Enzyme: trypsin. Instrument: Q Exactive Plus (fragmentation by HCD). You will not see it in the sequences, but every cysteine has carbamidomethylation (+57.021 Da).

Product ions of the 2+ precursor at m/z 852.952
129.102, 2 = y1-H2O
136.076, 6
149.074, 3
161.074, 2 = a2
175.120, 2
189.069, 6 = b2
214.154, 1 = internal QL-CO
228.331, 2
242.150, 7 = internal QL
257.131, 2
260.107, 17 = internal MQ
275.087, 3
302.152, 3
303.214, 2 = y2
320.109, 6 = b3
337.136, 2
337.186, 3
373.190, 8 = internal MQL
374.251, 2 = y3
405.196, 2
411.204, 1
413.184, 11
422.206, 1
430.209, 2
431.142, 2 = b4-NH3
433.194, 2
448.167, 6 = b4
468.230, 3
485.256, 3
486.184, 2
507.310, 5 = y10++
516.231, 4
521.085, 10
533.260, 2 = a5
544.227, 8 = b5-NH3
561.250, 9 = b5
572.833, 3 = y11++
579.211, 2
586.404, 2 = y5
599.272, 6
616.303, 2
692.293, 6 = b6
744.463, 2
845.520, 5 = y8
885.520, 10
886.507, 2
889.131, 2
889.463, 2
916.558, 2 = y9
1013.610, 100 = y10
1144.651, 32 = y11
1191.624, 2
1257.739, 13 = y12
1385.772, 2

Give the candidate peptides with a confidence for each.
GMMQLMPATASLVARK
Estimated probability: 0.99

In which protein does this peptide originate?
Soluble lytic murein transglycosylase SdpA (sdpA, A0A0H3C7P1), residues 554 to 569.

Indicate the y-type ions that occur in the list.
y2, y3, y5, y8, y9, y10, y11 and y12.

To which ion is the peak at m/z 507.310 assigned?
m/z 507.310, ion y10++, the last 10 residues (PATASLVARK), charge 2+.